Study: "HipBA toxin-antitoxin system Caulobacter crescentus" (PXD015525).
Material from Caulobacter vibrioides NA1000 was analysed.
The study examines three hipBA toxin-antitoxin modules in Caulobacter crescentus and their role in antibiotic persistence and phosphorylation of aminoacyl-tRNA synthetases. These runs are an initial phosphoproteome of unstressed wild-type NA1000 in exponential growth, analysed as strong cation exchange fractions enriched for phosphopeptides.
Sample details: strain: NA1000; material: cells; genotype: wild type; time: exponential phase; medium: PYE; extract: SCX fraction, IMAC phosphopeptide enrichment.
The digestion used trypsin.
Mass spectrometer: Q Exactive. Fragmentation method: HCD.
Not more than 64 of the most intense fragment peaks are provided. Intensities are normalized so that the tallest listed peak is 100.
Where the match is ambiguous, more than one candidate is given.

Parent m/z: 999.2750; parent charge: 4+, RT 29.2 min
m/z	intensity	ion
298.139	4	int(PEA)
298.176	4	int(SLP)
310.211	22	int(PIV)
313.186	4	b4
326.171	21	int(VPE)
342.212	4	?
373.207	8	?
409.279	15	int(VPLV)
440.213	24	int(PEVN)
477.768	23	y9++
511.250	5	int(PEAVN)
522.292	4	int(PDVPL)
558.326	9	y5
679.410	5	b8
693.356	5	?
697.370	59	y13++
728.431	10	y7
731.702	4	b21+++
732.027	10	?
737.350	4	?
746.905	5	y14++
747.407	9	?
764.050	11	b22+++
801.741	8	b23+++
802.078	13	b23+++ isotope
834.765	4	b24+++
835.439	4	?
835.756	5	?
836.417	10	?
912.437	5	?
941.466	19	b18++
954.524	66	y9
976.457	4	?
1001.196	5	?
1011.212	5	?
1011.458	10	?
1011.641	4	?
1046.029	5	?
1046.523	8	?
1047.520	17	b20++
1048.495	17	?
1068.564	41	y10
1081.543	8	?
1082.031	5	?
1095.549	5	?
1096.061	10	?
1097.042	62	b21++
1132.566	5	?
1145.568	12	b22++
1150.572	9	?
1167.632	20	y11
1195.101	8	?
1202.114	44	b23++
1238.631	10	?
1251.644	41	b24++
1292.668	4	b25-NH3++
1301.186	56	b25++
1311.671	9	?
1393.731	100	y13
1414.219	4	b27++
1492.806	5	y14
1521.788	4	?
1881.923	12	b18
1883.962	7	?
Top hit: IGAAGPIVIDNSSHFRMDPDVPLVVPEVNPEAVNSLPK, 45%; else IGAAGPIVIDNSSHFRMDPDVPLVVPEVNPEAVNSIPK, 45%